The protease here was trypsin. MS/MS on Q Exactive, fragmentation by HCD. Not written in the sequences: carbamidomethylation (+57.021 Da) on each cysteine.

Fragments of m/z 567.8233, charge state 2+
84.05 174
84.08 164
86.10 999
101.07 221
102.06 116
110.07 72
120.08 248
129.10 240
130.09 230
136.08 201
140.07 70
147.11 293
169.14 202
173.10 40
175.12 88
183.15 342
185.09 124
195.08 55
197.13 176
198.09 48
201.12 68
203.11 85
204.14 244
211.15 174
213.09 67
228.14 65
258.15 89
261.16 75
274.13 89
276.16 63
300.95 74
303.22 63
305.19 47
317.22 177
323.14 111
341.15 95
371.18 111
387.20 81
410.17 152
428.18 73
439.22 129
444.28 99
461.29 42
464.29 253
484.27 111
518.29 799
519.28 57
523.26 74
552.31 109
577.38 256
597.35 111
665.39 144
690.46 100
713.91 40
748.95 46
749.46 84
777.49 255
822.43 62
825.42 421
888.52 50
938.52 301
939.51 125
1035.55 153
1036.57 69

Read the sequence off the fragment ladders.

The precursor ion (m/z 567.8233, charge 2+) has a neutral mass of 1133.632 Da.

Starting from water plus a proton (19.018), the y series reads from the C-terminus:
y1 147.11: +128.09 = K
y2 276.16: +129.05 = E
y3 439.22: +163.06 = Y
y4 552.31: +113.09 = L/I
y5 665.39: +113.08 = L/I
y6 825.42: +160.03 = C(+57.02)
y7 938.52: +113.10 = L/I
Going from the last y ion to the whole peptide (MH+): 196.12 = maybe P + V; order not shown

That gives <gap 196.12>LCLLYEK; these steps do not settle the rest. L stands for leucine or isoleucine, which have the same mass.

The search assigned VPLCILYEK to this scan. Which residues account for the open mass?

VP weighs 196.121, for the gap of 196.12.
The whole peptide comes to 1133.615 Da, against 1133.632 measured.

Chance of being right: 0.99
Peak annotations: E-18 immonium = 84.05, K-17 immonium = 84.08, L/I immonium = 86.10, E immonium = 102.06, y1-18 = 129.10, y1-17 = 130.09, Y immonium = 136.08, y1 = 147.11, a2 = 169.14, int(PL-28) = 183.15, b2 = 197.13, int(PL) = 211.15, y2-18 = 258.15, int(LC) = 274.13, y2 = 276.16, int(PLC) = 371.18, y3 = 439.22, int(PLCI) = 484.27, y8^2+ = 518.29, y4 = 552.31, int(PLCIL) = 597.35, y5 = 665.39, y6 = 825.42, y7 = 938.52